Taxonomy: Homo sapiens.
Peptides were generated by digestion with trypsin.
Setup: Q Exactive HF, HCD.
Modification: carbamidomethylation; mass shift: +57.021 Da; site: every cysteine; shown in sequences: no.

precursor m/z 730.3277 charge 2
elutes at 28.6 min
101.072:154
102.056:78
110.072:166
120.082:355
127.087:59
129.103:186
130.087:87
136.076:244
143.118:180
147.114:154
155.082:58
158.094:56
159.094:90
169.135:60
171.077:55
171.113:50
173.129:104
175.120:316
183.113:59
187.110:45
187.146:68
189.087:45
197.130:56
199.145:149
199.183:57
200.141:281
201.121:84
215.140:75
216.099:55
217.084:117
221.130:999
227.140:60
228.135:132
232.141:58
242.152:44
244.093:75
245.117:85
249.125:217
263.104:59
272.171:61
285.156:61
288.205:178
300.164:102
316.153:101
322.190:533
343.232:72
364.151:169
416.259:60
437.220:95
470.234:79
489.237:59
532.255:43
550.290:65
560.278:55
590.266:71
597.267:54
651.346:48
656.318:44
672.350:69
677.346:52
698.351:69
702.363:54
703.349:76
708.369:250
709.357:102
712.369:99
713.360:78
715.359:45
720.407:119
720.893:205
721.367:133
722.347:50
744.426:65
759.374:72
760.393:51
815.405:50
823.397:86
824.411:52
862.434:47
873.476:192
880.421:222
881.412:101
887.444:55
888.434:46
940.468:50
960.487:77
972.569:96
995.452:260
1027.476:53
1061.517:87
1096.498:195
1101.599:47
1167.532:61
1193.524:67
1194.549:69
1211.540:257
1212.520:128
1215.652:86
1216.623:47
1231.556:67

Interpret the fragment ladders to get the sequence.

Taking the precursor at m/z 730.3277 with its charge of 2+, we get a neutral mass of 1458.641 Da.

y-ion series, C-terminus onward, starting at 19.018 (water plus a proton):
y1 175.120: +156.102 = R
y2 322.190: +147.070 = F
y3 437.220: +115.030 = D
y5 651.346: +214.126 = a gap, perhaps L/I + T
y6 708.369: +57.023 = G
y7 823.397: +115.028 = D
y8 880.421: +57.024 = G
y9 995.452: +115.031 = perhaps D
y10 1096.498: +101.046 = T
y11 1211.540: +115.042 = D
Step from the last y ion to MH+: 248.11 = a gap, perhaps F + T

b series, N-terminal end first, starting from the mass of a proton (1.007):
b2 249.125: +248.118 = a gap, perhaps F + T
b3 364.151: +115.026 = D

Putting the steps together: [248.118 Da]DT[115.031 Da]GDG[214.126 Da]DFR. This is not a full sequence.

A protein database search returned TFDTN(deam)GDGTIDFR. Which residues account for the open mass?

TF accounts for the 248.118 gap (calc. 248.116).
N(deam) accounts for the 115.031 gap (calc. 115.027).
TI accounts for the 214.126 gap (calc. 214.132).
Total: 1458.626 Da calculated, 1458.641 Da from the precursor.

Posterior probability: 99%
Annotated peaks: a2+ = 221.130, y2+ = 322.190, imm. F = 120.082, y1+ = 175.120, y9+ = 995.452, y11+ = 1211.540, y6+ = 708.369, y8+ = 880.421, b2+ = 249.125, y10+ = 1096.498, b3+ = 364.151, y3+ = 437.220, y7+ = 823.397, y11-H2O+ = 1193.524, y1-NH3+ = 158.094, y11-H2O++ = 597.267, y5+ = 651.346